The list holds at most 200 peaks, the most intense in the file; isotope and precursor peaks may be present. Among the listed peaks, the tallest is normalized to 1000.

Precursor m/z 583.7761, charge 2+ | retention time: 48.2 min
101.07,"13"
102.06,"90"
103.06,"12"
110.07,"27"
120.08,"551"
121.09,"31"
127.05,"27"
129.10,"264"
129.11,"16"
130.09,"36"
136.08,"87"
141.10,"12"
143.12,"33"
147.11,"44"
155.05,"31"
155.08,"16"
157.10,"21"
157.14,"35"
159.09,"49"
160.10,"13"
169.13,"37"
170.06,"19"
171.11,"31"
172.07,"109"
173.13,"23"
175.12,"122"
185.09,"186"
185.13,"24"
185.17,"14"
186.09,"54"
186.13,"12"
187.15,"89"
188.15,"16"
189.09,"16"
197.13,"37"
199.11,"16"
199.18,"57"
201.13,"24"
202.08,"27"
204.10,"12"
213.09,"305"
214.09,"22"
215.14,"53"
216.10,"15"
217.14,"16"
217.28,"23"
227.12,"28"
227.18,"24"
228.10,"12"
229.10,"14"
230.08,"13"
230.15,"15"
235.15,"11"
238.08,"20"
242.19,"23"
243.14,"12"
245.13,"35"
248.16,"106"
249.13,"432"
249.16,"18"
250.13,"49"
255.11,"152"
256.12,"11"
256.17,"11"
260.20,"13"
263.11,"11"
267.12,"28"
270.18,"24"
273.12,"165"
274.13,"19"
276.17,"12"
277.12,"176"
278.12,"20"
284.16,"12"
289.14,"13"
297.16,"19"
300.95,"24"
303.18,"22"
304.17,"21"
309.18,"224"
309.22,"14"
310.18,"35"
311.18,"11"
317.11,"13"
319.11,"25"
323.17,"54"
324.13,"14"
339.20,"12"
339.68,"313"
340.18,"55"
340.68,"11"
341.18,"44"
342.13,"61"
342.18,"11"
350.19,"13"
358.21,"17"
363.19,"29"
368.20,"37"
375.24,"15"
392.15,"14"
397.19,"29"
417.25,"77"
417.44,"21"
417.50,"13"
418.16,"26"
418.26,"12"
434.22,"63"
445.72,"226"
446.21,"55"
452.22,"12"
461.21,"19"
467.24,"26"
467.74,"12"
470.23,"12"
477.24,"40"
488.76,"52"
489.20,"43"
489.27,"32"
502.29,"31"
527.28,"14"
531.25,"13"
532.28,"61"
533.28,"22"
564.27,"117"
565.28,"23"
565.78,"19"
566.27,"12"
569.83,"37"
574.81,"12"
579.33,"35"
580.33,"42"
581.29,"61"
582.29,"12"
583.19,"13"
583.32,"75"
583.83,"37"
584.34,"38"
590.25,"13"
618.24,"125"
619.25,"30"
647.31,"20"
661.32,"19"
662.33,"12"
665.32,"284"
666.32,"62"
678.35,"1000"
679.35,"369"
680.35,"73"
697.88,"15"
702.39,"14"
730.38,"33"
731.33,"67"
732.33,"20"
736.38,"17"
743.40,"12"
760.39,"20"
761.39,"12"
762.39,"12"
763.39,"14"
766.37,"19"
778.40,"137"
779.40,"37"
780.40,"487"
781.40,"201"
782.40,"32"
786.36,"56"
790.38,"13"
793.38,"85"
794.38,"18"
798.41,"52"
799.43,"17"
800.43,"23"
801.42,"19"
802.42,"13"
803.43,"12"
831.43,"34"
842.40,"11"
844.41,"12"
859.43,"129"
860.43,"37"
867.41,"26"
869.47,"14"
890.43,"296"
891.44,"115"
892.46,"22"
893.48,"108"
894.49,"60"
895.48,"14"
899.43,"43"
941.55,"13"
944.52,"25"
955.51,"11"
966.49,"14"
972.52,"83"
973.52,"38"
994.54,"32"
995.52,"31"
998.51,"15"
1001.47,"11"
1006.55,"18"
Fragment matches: y1 at 175.12; y2 at 303.18; y3 at 434.22; y4 at 581.29; y5 at 678.35; y5²⁺ at 339.68; y6 at 793.38; y6²⁺ at 397.19; y7 at 890.43; y7²⁺ at 445.72; b2 at 277.12; y4-NH3 at 564.27; y5-NH3 at 661.32; y8-H2O at 1001.47; a2 at 249.13; int EPD at 342.13; immonium Q at 101.07; immonium E at 102.06; immonium F at 120.08; immonium R at 129.11; immonium F iso1 at 121.09; a2 iso1 at 250.13; b2 iso1 at 278.12; y5²⁺ iso1 at 340.18; y5²⁺ iso2 at 340.68; y7²⁺ iso1 at 446.21; y4 iso1 at 582.29; y5-NH3 iso1 at 662.33; y5 iso1 at 679.35; y5 iso2 at 680.35; y6 iso1 at 794.38; y7 iso1 at 891.44
First choice: FEPDPFMQR - very high
Monoisotopic mass: 1165.5226 Da
Error: +12.9 ppm
Cleavages seen: 7 of 8
Measured neutral mass: 1165.538 Da
Order taken from the database: F1-E2
Probable co-eluting peptide: KIPEDFEIITSNDTK [z=3] - y1 at 147.11; b2 at 242.19; y2 at 248.16; y3 at 363.19; y4 at 477.24; b5 at 583.32; y6 at 665.32; b6 at 730.38; y7 at 778.40; b7 at 859.43; b8 at 972.52

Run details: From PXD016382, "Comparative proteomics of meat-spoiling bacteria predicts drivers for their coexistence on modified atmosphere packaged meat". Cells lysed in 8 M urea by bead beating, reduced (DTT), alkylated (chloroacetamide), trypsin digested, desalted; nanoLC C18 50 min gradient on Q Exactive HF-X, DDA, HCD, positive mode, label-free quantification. The sample: material: bacterial cells; medium: meat simulation medium; time: exponential growth phase. The digesting enzyme was trypsin. Which instrument and fragmentation? Q Exactive HF-X and HCD.